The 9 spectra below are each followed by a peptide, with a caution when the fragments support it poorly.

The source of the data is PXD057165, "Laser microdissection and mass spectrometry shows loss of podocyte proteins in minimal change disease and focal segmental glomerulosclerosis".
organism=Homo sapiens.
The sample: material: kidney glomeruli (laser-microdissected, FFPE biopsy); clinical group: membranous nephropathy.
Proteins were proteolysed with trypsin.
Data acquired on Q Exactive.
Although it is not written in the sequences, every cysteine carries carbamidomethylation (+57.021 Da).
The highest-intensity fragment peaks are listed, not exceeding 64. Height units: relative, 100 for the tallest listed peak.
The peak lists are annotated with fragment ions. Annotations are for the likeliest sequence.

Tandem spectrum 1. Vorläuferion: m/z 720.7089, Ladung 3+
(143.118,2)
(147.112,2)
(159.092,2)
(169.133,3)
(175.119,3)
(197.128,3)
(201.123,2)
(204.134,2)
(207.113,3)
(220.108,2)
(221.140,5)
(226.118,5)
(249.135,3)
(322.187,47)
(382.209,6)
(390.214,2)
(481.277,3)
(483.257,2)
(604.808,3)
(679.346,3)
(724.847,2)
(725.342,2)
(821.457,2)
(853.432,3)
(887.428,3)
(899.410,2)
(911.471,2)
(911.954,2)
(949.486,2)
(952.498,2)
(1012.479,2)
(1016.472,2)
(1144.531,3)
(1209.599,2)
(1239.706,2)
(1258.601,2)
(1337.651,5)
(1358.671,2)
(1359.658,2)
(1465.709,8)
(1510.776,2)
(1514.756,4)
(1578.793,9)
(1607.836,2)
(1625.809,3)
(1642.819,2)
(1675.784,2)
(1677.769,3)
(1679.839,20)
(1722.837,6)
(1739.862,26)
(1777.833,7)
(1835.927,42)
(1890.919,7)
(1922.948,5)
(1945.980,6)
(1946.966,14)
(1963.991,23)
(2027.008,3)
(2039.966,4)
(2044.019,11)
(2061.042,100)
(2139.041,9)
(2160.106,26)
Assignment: unidentified

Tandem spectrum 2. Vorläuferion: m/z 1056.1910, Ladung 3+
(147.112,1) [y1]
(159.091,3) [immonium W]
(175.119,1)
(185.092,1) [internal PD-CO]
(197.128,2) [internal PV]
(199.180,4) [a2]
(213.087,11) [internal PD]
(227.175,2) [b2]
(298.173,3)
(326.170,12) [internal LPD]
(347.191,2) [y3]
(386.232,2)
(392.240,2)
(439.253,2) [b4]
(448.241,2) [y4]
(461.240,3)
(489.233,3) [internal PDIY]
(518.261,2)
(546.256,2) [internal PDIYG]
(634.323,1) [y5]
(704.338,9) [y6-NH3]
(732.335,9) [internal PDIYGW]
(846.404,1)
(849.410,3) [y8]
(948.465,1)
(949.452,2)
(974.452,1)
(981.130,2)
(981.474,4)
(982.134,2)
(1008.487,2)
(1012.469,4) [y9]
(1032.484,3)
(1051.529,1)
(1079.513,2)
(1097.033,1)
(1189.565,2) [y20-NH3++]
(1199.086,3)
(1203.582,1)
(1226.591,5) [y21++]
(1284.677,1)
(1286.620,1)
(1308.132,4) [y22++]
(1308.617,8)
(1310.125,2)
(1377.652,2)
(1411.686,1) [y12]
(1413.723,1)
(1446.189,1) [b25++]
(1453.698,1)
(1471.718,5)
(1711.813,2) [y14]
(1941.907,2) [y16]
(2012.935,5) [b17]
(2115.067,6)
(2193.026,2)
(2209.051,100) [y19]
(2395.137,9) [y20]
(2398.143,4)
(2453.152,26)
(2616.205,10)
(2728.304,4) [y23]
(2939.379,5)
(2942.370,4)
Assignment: LLPDIYGWPVATENWEQK[+14.0157]YGASWTAEK [0.70] / LLPDIYGWPVATENWE[+14.0157]QKYGASWTAEK [0.15]
The doubt is over which residue is modified.
Source protein: Neprilysin (MME, P08473)

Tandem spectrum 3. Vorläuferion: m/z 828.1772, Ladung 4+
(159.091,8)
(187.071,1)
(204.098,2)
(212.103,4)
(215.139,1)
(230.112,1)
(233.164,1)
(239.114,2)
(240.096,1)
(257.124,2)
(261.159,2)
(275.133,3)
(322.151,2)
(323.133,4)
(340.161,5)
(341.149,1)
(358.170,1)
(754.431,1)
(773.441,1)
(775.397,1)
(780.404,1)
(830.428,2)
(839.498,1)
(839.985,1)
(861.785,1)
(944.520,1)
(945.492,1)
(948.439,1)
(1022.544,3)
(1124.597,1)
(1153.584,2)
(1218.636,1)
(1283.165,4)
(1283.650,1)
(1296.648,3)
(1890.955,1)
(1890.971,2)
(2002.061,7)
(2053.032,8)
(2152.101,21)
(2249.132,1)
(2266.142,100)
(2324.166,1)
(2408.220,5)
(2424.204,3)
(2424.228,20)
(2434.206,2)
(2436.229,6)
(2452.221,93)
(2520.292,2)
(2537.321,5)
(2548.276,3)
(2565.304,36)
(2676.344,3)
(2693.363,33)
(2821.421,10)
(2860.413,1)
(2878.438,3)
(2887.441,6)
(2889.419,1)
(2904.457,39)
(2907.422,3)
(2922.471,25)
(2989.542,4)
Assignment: no reliable match

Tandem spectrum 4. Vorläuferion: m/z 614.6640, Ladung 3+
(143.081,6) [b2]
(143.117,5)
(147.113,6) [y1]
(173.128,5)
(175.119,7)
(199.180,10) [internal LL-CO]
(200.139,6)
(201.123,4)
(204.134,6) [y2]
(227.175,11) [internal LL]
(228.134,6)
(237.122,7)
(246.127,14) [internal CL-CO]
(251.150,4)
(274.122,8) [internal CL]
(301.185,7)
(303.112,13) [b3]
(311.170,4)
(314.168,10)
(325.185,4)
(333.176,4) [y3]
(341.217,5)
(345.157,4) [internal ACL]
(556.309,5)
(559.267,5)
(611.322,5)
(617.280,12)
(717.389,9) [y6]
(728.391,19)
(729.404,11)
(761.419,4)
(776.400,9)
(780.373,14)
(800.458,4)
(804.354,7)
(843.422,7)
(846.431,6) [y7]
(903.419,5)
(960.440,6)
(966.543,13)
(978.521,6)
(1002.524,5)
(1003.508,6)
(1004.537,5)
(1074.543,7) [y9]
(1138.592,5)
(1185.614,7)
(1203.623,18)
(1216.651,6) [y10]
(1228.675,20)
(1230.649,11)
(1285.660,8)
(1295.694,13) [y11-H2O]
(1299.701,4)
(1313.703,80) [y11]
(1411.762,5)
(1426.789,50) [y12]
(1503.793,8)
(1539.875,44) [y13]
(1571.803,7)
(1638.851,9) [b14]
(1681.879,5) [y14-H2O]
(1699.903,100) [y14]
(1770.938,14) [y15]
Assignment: AACLLPK[+14.0157]LDELRDEGK [0.90]
Mods: methylation on K7 | Formula: C79H136N22O26S | Precursor mass error: -0.8 ppm | Source protein: Albumin (ALB, P02768)

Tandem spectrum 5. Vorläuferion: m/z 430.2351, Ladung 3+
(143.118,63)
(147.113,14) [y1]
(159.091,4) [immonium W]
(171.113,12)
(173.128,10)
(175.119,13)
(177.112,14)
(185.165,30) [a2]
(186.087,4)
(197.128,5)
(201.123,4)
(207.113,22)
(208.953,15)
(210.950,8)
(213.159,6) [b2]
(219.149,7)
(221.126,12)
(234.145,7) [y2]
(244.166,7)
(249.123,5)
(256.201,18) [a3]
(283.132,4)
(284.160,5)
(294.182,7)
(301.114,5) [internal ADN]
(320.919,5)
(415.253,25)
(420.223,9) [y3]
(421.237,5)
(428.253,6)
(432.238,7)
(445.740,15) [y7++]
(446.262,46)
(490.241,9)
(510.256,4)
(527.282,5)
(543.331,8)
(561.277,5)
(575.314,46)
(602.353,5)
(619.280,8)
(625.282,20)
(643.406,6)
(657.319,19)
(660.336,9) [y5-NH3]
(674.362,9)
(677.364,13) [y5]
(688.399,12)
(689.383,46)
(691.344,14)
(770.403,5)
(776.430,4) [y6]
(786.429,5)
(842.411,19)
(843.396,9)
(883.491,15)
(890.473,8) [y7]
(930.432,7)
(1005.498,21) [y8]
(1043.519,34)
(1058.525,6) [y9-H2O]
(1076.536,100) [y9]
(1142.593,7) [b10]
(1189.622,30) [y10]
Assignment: VIADNVK[+14.0157]DWSK [0.75] / VIADNVKD[+14.0157]WSK [0.15]
The doubt is over which residue is modified.
Source protein: Triosephosphate isomerase (TPI1, P60174)

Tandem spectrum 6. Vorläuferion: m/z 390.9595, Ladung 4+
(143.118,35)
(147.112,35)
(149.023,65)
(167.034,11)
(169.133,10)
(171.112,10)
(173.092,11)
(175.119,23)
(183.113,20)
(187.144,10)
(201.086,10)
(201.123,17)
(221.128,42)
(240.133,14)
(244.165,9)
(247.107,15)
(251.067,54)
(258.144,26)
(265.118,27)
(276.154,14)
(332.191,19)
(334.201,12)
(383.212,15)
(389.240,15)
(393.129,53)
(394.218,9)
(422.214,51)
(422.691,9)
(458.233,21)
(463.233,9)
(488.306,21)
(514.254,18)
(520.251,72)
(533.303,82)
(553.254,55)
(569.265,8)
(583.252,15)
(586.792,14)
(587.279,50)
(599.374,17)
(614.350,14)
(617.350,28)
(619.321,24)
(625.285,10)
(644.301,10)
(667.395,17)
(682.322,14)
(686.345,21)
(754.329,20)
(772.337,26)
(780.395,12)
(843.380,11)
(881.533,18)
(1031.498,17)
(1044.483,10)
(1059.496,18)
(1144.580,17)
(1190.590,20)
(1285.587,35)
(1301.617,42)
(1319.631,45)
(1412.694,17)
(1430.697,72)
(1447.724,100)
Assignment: none found

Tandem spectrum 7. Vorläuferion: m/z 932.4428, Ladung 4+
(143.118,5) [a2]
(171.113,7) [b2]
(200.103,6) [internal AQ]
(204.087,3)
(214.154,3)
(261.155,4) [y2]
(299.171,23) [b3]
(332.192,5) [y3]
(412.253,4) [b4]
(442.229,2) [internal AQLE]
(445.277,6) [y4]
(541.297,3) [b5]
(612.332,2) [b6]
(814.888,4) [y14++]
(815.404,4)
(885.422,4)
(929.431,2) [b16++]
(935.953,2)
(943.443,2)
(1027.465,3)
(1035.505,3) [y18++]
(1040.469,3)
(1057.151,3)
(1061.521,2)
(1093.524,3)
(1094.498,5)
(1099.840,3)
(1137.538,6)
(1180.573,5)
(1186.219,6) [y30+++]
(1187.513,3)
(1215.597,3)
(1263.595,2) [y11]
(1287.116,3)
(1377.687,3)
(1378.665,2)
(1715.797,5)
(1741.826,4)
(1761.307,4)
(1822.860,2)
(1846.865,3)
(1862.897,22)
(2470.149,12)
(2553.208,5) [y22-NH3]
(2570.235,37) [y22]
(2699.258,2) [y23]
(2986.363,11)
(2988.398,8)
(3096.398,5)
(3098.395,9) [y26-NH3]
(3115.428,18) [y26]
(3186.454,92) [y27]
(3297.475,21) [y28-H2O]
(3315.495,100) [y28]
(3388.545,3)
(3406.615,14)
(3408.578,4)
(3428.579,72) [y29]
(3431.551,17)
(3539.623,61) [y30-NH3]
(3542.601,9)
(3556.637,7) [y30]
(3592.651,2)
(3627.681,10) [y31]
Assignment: VAQLEAQCQEPCKDTVQIHDITGK[+14.0157]DCQDIANK [0.65] / VAQLEAQCQEPCKDTVQIHDITGKD[+14.0157]CQDIANK [0.10] / VAQLEAQCQEPCKDTVQIHDITGKDCQD[+14.0157]IANK [0.10]
The doubt is over which residue is modified.
Source protein: Fibrinogen gamma chain (FGG, P02679)

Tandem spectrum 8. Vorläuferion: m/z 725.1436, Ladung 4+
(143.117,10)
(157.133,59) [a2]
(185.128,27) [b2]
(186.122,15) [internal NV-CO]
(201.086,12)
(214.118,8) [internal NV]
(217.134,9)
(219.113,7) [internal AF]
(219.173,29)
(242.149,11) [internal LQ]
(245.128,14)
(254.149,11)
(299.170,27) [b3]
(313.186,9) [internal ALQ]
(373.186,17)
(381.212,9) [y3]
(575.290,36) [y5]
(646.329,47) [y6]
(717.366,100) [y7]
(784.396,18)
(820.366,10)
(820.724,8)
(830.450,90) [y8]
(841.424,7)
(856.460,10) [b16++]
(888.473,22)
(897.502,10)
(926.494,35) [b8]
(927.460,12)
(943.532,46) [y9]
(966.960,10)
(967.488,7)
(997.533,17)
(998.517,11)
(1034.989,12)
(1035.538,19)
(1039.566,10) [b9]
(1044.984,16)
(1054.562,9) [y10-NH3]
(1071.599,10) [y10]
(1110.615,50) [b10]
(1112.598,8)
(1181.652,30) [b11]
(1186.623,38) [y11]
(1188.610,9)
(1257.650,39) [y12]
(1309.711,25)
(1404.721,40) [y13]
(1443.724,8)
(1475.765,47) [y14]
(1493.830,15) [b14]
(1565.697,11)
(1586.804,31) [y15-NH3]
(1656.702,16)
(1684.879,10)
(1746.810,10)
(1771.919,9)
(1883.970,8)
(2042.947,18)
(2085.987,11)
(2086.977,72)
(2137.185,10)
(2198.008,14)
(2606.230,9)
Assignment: AINVQEEK[+14.0157]IAALQAFADQLIAAGHYAK [0.60] / AINVQE[+14.0157]EKIAALQAFADQLIAAGHYAK [0.10] / AINVQEE[+14.0157]KIAALQAFADQLIAAGHYAK [0.10]
The doubt is over which residue is modified.
Source protein: Spectrin alpha chain, non-erythrocytic 1 (SPTAN1, Q13813)

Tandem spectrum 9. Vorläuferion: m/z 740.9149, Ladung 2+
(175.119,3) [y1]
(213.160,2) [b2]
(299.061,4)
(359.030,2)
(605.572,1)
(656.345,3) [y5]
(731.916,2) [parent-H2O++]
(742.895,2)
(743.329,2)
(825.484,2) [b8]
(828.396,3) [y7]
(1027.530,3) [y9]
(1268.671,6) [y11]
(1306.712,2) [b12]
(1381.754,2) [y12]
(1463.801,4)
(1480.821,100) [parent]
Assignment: VLLQGK[+14.0157]GDSEHKR [0.85]
Mods: methylation on K6 | Formula: C63H109N21O20 | Precursor mass error: -0.4 ppm | Source protein: Myosin-9 (MYH9, P35579)